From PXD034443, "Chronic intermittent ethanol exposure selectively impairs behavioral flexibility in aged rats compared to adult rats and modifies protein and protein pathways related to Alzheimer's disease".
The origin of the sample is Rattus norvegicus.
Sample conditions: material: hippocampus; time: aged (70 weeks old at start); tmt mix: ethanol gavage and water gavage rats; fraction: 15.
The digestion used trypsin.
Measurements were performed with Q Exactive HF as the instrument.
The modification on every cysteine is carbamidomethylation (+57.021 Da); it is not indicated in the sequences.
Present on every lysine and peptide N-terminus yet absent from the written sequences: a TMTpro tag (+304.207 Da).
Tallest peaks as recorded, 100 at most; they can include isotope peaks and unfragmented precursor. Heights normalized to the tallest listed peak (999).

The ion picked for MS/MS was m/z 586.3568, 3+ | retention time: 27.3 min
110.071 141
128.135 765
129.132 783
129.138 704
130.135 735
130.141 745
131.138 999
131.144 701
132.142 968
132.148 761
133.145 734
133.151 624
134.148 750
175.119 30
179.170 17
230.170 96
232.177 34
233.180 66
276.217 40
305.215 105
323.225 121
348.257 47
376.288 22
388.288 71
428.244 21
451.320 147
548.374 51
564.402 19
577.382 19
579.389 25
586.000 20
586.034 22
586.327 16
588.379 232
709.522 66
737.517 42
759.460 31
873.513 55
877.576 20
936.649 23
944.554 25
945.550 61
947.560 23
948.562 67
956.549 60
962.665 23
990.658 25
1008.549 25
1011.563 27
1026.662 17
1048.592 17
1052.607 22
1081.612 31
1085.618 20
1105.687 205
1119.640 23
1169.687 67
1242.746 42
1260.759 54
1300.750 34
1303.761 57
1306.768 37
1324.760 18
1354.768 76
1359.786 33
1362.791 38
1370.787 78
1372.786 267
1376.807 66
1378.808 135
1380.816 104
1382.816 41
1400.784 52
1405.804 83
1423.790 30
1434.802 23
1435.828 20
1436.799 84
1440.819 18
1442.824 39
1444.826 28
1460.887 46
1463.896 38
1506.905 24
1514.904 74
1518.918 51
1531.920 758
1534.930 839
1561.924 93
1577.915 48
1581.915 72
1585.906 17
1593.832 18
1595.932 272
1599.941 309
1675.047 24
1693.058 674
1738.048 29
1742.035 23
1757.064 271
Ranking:
  KM(ox)GIDHK: 90%
Modifications: oxidation on M2 | Precursor mass error: -0.1 ppm | Cleavages seen: 4 of 6 | Source protein: RNA-splicing ligase RtcB homolog (Rtcb, Q6AYT3) | Location: 245-251 | Protein's organism: Rattus norvegicus
Fragment annotation: 451.320 y1+ | 588.379 y2+ | 873.513 y5+ | 737.517 b1+ | 1169.687 b5+ | 956.549 y6-CH4SO+ | 877.576 b3-CH4SO+ | 990.658 b4-CH4SO+ | 1105.687 b5-CH4SO+ | 1242.746 b6-CH4SO+ | 709.522 a1+ | 1757.064 prec+ | 110.071 imm. H | 305.215 cleaved tag | 128.135 reporter | 129.132 reporter | 129.138 reporter | 130.135 reporter | 130.141 reporter | 131.138 reporter | 131.144 reporter | 132.142 reporter | 132.148 reporter | 133.145 reporter | 133.151 reporter | 134.148 reporter